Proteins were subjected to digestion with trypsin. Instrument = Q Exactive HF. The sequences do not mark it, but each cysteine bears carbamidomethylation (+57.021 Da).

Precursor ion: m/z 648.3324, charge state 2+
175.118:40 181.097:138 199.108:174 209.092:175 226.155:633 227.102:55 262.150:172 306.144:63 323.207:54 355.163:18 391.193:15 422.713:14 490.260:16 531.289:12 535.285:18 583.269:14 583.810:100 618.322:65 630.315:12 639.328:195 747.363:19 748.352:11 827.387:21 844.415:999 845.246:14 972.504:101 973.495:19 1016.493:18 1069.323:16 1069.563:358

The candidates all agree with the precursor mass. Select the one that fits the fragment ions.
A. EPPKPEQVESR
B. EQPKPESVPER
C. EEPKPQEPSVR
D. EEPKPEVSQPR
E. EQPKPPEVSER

A, EPPKPEQVESR. b and y ions with a match: 13 for A, 3 for B, 2 for C, 2 for D and 5 for E.

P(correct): 0.99
Fragment matches: y1 (175.12) | y2 (262.15) | y3 (391.19) | y4 (490.26) | y5 (618.32) | y6 (747.36) | y7 (844.42) | y7²⁺ (422.71) | y8 (972.50) | y9 (1069.56) | y9²⁺ (535.29) | y10²⁺ (583.81) | b2 (227.10) | y7-NH3 (827.39) | b2-H2O (209.09) | b3-H2O (306.14) | b5-H2O (531.29) | a2 (199.11) | parent-H2O²⁺ (639.33) | int(PK) (226.16) | int(PPK) (323.21) | int(PEQ) (355.16) | int(PEQVE) (583.27)